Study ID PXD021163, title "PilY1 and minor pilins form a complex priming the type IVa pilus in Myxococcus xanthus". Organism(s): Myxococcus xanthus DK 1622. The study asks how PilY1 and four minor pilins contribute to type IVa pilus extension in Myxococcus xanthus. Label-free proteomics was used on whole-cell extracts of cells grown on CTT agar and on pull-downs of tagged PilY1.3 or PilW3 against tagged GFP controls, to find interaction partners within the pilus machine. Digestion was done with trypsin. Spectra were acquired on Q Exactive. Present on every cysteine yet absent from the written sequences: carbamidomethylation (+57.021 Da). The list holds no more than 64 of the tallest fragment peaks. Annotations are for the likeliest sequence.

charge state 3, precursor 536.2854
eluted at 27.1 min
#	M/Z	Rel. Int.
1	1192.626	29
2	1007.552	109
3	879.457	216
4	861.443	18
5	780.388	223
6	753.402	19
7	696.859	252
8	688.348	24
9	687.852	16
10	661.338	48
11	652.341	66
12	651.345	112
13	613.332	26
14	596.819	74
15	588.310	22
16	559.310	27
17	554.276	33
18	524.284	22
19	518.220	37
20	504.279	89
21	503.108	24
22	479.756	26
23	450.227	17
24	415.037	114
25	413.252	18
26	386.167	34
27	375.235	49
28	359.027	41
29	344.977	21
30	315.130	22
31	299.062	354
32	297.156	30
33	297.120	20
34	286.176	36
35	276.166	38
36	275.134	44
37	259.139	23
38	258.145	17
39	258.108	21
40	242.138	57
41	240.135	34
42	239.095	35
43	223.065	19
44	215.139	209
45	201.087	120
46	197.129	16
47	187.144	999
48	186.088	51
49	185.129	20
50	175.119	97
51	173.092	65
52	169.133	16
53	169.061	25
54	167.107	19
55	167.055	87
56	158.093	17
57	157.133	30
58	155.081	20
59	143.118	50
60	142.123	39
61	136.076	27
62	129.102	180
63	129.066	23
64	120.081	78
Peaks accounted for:
ion	m/z
y1 +R	175.119
y2 +T	276.166
y3 +V	375.235
y4 +E	504.279
y5 +F	651.345
y6 +E	780.388
y7 +V	879.457
y8 +K	1007.552
y10 +GQ	1192.626
y10^2+	596.819
y11^2+ +E	661.338
y12^2+ +A	696.859
y13^2+ +L	753.402
b2 +TL	215.139
b3 +A	286.176
y1-NH3	158.093
y2-NH3	259.139
y7-H2O	861.443
y10-NH3^2+	588.310
y11-H2O^2+	652.341
y12-H2O^2+	687.852
y12-NH3^2+	688.348
b2-H2O	197.129
a2	187.144
internal LA-CO	157.133
internal AE-CO	173.092
internal LA	185.129
internal GQ	186.088
internal AE	201.087
internal AEG	258.108
internal EGQ-H2O	297.120
internal EGQ	315.130
internal AEGQ	386.167
internal GQKV	413.252
immonium F	120.081
Suggested sequence: TLAEGQKVEFEVTR
Assignment confidence: 99%
Other candidates: -
Modifications: none; Formula: C70H115N19O24; Backbone bonds with an ion: 12 of 13; Protein match: Cold-shock protein CspE (cspE, Q1CZK1); Observed mass: 1605.834 Da; Order not shown by the fragments: G5-Q6